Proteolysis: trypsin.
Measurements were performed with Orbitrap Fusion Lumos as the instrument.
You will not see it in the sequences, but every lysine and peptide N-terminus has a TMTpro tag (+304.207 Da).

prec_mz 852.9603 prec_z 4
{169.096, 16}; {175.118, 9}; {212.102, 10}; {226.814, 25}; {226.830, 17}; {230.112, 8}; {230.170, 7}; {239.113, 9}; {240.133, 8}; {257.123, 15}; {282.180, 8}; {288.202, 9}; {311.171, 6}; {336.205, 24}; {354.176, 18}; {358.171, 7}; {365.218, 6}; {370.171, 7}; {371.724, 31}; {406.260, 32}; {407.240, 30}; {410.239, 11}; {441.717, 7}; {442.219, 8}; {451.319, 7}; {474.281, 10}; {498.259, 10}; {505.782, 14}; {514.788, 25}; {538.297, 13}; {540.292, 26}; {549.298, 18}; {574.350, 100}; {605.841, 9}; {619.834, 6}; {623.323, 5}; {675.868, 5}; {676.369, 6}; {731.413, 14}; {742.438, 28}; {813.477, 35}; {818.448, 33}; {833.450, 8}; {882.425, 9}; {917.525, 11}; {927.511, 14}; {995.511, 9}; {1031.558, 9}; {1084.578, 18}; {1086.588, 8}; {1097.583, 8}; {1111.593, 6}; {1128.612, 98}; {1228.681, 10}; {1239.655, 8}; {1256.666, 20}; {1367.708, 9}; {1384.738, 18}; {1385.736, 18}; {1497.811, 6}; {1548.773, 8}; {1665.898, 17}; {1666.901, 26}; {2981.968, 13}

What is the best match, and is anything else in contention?
#1 TPAPAANTSISATQQPAIQQPNVSGTVWIR, 99%

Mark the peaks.
175.118 → y1
288.202 → y2
474.281 → y3
731.413 → y6
818.448 → y7
917.525 → y8
1031.558 → y9
1128.612 → y10
1256.666 → y11
1384.738 → y12
1497.811 → y13
1665.898 → y15
833.450 → y15²⁺
406.260 → b1
574.350 → b3
742.438 → b5
813.477 → b6
927.511 → b7
1228.681 → b10
1111.593 → y10-NH3
619.834 → y11-H2O²⁺
1367.708 → y12-NH3
1097.583 → b9-H2O
169.096 → int PA
212.102 → int PN
230.112 → int TQ
240.133 → int APA
257.123 → int QQ
282.180 → int PAI
311.171 → int PNV
354.176 → int QQP
358.171 → int TQQ
410.239 → int QPAI
538.297 → int PAIQQ
1385.736 → y12 isotope
1666.901 → y15 isotope

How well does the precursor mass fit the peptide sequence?
The m/z should be 852.9603 in theory, so the error is 0.0 ppm.